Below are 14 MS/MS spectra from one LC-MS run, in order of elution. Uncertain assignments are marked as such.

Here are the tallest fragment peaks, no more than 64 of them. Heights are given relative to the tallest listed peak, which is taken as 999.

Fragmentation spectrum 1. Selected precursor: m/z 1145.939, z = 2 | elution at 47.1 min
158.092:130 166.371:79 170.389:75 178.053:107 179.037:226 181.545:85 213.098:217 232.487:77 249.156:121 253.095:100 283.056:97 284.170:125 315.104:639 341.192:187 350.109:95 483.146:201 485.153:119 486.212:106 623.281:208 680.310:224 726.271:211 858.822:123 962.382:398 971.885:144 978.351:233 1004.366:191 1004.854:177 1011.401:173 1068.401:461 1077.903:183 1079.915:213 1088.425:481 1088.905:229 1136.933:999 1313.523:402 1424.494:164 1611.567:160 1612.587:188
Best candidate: DHDDKDHDHHDEDHSDKH[+57.0215] (prob. 60%); DHDDKDHDHHDEDH[+57.0215]SDKH (prob. 10%)
Observed mass: 2289.863 Da
Identified fragments for the leading candidate: y1 at 213.098; b2 at 253.095; y2 at 341.192; b3-H2O at 350.109; b4 at 483.146; y5 at 680.310; b6 at 726.271; y15²⁺ at 962.382; b8 at 978.351; y17-NH3²⁺ at 1079.915; y17²⁺ at 1088.425; precursor-H2O²⁺ at 1136.933; y10 at 1313.523; b13 at 1611.567

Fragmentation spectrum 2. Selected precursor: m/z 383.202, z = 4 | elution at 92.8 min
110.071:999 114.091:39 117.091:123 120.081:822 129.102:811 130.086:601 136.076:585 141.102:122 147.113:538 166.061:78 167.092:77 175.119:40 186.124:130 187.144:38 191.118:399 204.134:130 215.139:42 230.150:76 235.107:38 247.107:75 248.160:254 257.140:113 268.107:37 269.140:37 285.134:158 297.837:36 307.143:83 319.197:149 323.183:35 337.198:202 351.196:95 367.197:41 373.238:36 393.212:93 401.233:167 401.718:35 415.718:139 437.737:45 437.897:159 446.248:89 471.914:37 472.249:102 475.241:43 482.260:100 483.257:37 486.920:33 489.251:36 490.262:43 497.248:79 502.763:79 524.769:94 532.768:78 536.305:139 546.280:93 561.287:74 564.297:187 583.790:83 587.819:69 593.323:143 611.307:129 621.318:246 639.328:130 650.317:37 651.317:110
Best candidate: AFHKQLH[+57.0215]EYATK (prob. 35%); [+57.0215]-AFHKQLHEYATK (prob. 10%); AFH[+57.0215]KQLHEYATK (prob. 10%); AFHK[+57.0215]QLHEYATK (prob. 10%)
Observed mass: 1528.779 Da
Identified fragments for the leading candidate: imm(H) at 110.071; imm(F) at 120.081; y1-H2O at 129.102; y1-NH3 at 130.086; imm(Y) at 136.076; y1 at 147.113; a2 at 191.118; y2-H2O at 230.150; internal YA at 235.107; y2 at 248.160; internal FH-CO at 257.140; internal FH at 285.134; y3 at 319.197; y10³⁺ at 437.897; y4 at 482.260; y11³⁺ at 486.920; b8²⁺ at 524.769; y9²⁺ at 587.819; y5 at 611.307

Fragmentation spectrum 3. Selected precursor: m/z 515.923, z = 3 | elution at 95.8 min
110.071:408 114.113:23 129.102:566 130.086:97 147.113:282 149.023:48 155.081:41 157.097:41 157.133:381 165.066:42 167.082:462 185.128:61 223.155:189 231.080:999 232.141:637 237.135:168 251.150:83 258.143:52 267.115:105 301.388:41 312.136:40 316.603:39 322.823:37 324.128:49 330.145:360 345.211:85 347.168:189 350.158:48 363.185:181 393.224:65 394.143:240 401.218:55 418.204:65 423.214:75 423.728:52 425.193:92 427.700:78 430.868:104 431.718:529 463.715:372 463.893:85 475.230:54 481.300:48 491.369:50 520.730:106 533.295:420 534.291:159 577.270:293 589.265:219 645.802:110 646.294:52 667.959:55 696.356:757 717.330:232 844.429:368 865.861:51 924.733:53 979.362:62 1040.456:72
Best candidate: GVVHIGEHQNQN[+0.9840]GR (prob. 99%)
Formula: C63H100N24O22 | Bonds covered: 10 of 13 | Observed mass: 1544.747 Da
Identified fragments: imm(H) at 110.071; a2 at 129.102; b2 at 157.097; y2 at 232.141; y3-NH3 at 330.145; y3 at 347.168; b4 at 393.224; y7²⁺ at 427.700; y11³⁺ at 430.868; y12³⁺ at 463.893; y4 at 475.230; y9²⁺ at 520.730; y10²⁺ at 577.270; y5 at 589.265; y11²⁺ at 645.802; y6 at 717.330; y9 at 1040.456

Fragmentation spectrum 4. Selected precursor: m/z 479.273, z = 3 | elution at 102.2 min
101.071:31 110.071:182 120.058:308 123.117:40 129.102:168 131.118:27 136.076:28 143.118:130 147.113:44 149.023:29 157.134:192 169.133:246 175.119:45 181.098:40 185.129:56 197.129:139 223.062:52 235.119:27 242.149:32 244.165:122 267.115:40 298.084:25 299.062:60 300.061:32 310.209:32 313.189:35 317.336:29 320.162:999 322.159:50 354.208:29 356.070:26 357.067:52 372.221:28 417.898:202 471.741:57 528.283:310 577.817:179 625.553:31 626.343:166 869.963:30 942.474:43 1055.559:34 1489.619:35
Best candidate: IAPVIEQTSH[+57.0215]KR (prob. 25%); IAPVIEQTSHK[+57.0215]R (prob. 10%); IAPVIE[+57.0215]QTSHKR (prob. 5%)
Observed mass: 1434.797 Da
Identified fragments for the leading candidate: imm(Q) at 101.071; imm(H) at 110.071; a2 at 157.134; y1 at 175.119; b2 at 185.129; y10³⁺ at 417.898; y7²⁺ at 471.741; y8²⁺ at 528.283; y9²⁺ at 577.817; y10²⁺ at 626.343; y7 at 942.474; y8 at 1055.559

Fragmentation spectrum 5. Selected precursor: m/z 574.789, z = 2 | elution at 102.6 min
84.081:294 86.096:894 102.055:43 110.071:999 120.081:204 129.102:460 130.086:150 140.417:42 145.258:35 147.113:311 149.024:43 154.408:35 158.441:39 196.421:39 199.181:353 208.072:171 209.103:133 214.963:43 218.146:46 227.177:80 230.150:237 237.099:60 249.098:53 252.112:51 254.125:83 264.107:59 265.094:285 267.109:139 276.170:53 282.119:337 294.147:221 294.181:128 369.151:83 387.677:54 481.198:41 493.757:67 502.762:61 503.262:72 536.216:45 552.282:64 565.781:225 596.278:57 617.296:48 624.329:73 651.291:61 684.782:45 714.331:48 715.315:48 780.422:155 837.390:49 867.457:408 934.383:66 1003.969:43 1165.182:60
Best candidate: [+57.0215]-SHSGVASTAFK (prob. 75%); SH[+57.0215]SGVASTAFK (prob. 10%)
Observed mass: 1147.563 Da
Identified fragments for the leading candidate: imm(K-NH3) at 84.081; imm(H) at 110.071; imm(F) at 120.081; y1-H2O at 129.102; y1-NH3 at 130.086; y1 at 147.113; a2 at 254.125; b2-H2O at 264.107; y2-H2O at 276.170; b2 at 282.119; y2 at 294.181; b3 at 369.151; y10-H2O²⁺ at 493.757; y10²⁺ at 502.762; y10²⁺ isotope at 503.262; precursor-H2O²⁺ at 565.781; b6 at 596.278; y6 at 624.329; y8 at 780.422; b9-H2O at 837.390; y9 at 867.457

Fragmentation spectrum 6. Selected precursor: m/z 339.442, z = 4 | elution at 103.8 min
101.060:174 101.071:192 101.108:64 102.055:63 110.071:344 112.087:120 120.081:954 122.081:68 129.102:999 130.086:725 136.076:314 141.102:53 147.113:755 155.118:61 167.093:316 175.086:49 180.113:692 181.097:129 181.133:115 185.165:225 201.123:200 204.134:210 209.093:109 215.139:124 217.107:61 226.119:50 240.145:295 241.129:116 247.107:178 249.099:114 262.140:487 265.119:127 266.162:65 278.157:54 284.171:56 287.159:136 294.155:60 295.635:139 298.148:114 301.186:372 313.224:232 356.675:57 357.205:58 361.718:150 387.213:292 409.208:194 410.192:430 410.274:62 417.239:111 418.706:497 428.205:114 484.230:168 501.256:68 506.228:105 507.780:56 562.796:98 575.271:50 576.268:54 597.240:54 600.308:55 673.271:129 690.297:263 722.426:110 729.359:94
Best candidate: IVEYQH[+57.0215]VKPGK (prob. 50%); IVEYQHVK[+57.0215]PGK (prob. 20%); [+57.0215]-IVEYQHVKPGK (prob. 5%)
Observed mass: 1353.739 Da
Identified fragments for the leading candidate: imm(Q) at 101.071; imm(K) at 101.108; imm(E) at 102.055; imm(H) at 110.071; y1-H2O at 129.102; y1-NH3 at 130.086; imm(Y) at 136.076; y1 at 147.113; a2 at 185.165; y2 at 204.134; y7³⁺ at 284.171; y3 at 301.186; y6²⁺ at 361.718; y7-NH3²⁺ at 417.239; y9-H2O²⁺ at 562.796; y6 at 722.426

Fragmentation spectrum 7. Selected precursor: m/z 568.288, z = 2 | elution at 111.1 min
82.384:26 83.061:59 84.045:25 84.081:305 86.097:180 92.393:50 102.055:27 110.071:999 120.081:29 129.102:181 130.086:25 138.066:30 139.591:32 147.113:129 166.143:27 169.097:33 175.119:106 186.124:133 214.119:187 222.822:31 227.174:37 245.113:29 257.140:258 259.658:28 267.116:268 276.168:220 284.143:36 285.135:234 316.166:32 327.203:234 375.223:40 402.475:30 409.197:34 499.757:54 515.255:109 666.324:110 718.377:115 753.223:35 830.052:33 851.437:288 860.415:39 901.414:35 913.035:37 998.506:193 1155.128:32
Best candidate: HFK[+57.0215]FNETR (prob. 75%)
Observed mass: 1134.561 Da
Identified fragments: imm(E-H2O) at 84.045; imm(E) at 102.055; imm(H) at 110.071; imm(F) at 120.081; y1 at 175.119; a2 at 257.140; y2 at 276.168; b2 at 285.135; y7²⁺ at 499.757; y5 at 666.324; y6 at 851.437; b6 at 860.415; y7 at 998.506

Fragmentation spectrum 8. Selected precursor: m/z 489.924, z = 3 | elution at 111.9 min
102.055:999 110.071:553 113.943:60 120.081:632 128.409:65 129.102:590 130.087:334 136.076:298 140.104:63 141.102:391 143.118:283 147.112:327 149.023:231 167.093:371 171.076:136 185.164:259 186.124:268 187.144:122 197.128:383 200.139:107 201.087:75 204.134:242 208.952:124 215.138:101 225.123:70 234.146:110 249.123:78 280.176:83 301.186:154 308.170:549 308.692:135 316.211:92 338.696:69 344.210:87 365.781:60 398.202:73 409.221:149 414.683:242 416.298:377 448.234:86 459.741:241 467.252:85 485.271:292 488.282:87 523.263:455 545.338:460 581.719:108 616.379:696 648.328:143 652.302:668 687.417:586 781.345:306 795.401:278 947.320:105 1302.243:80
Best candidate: H[+57.0215]LTNEEAAEIRK (prob. 40%); [+57.0215]-HLTNEEAAEIRK (prob. 35%)
Observed mass: 1466.750 Da
Identified fragments for the leading candidate: imm(E) at 102.055; imm(H) at 110.071; y1-H2O at 129.102; y1-NH3 at 130.087; y1 at 147.112; a1 at 167.093; internal LT-CO at 187.144; internal LT-H2O at 197.128; y3-NH3²⁺ at 200.139; internal EA at 201.087; internal LT at 215.138; a2 at 280.176; b2 at 308.170; y5²⁺ at 308.692; y6²⁺ at 344.210; b3 at 409.221; y3 at 416.298; b4 at 523.263; y4 at 545.338; y5 at 616.379; b5 at 652.302; y6 at 687.417; b6 at 781.345

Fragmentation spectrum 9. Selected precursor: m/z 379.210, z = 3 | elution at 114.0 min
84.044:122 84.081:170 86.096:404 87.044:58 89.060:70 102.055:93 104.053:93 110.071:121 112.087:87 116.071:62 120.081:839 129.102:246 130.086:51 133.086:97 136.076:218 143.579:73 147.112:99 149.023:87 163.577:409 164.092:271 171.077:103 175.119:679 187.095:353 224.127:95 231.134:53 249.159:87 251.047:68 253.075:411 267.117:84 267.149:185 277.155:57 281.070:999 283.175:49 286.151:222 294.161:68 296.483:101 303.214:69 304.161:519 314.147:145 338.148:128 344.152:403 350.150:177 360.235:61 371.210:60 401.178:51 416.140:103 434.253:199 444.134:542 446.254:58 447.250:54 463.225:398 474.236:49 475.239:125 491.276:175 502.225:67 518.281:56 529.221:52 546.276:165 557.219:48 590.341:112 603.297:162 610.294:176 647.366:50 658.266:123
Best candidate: none found
Observed mass: 1134.608 Da

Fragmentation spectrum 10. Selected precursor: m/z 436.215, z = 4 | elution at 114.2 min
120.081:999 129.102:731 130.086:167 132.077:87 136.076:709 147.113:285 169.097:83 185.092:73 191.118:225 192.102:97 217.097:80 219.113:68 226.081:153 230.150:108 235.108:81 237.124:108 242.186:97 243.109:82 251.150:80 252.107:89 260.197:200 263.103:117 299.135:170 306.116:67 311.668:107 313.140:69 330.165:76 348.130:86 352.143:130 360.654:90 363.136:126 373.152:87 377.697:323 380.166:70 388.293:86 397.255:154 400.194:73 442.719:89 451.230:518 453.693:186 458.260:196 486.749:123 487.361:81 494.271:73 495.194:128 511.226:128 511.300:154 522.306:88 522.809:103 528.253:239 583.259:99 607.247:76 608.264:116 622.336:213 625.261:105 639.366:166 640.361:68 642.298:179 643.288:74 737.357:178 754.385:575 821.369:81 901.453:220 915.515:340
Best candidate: NQRENQAFDQNHLK (prob. 75%)
Observed mass: 1740.831 Da
Identified fragments: imm(F) at 120.081; y1-H2O at 129.102; y1-NH3 at 130.086; y1 at 147.113; internal AF-CO at 191.118; internal AF at 219.113; b2-NH3 at 226.081; internal FD-CO at 235.108; y2-H2O at 242.186; b2 at 243.109; internal HL at 251.150; y2 at 260.197; internal FD at 263.103; y5-NH3²⁺ at 311.668; b5-NH3²⁺ at 313.140; y6²⁺ at 377.697; internal QNH at 380.166; y3 at 397.255; internal REN at 400.194; y7-NH3²⁺ at 442.719; y7²⁺ at 451.230; y8²⁺ at 486.749; y4-NH3 at 494.271; internal DQNH at 495.194; b4-NH3 at 511.226; y4 at 511.300; b4 at 528.253; y5-NH3 at 622.336; b5 at 642.298; y6-NH3 at 737.357; y6 at 754.385; y7 at 901.453

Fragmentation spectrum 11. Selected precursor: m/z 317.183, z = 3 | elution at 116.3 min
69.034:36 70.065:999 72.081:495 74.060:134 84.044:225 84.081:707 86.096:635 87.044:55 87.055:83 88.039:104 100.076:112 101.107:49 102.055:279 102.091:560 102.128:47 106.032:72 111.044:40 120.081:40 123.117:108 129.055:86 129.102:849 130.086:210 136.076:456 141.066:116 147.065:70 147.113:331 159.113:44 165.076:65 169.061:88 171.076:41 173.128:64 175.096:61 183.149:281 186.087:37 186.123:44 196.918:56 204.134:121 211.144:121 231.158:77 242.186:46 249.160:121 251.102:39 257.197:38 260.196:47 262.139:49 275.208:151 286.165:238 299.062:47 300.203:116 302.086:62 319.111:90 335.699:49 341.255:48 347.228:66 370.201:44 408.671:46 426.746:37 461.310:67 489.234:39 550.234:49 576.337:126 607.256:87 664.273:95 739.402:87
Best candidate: PLYDSVKK (prob. 99%)
Formula: C44H72N10O13 | Bonds covered: 6 of 7 | Observed mass: 948.527 Da
Identified fragments: imm(P) at 70.065; imm(V) at 72.081; y1²⁺ at 74.060; imm(K-NH3) at 84.081; imm(L/I) at 86.096; imm(D) at 88.039; imm(K) at 101.107; y1-H2O at 129.102; y1-NH3 at 130.086; imm(Y) at 136.076; y1 at 147.113; a2 at 183.149; b2 at 211.144; y4²⁺ at 231.158; y2-H2O at 257.197; y2 at 275.208; y6²⁺ at 370.201; y7²⁺ at 426.746; y4 at 461.310; b4 at 489.234; y5 at 576.337; y6 at 739.402

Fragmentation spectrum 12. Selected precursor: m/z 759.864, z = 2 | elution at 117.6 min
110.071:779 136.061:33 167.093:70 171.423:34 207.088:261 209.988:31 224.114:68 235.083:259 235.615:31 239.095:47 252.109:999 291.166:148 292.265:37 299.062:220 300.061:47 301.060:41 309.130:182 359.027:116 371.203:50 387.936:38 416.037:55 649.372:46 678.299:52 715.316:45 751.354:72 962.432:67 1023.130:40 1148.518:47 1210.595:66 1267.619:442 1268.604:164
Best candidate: none found
Observed mass: 1517.713 Da

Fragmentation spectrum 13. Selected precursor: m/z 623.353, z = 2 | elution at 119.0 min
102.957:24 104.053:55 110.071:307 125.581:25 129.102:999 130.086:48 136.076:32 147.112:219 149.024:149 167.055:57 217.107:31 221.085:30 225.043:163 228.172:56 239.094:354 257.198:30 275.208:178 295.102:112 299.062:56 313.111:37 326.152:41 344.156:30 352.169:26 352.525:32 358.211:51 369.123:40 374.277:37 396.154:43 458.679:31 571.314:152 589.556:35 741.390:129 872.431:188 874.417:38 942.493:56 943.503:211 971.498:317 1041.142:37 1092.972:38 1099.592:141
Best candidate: [+57.0215]-VREELGMVKK (prob. 30%)
Observed mass: 1244.691 Da
Identified fragments: imm(M) at 104.053; a1 at 129.102; y1-NH3 at 130.086; y1 at 147.112; internal VK at 228.172; y2-H2O at 257.198; y2 at 275.208; y3 at 374.277; b6 at 741.390; b7 at 872.431; a8 at 943.503; b8 at 971.498; b9 at 1099.592

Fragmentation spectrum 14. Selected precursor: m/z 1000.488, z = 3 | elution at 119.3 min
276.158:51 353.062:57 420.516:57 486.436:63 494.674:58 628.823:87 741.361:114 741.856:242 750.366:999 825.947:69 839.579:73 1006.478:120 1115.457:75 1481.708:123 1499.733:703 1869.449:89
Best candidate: unknown
Observed mass: 2998.442 Da

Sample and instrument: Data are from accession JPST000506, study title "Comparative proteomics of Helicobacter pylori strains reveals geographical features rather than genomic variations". Digestion of the proteins employed trypsin.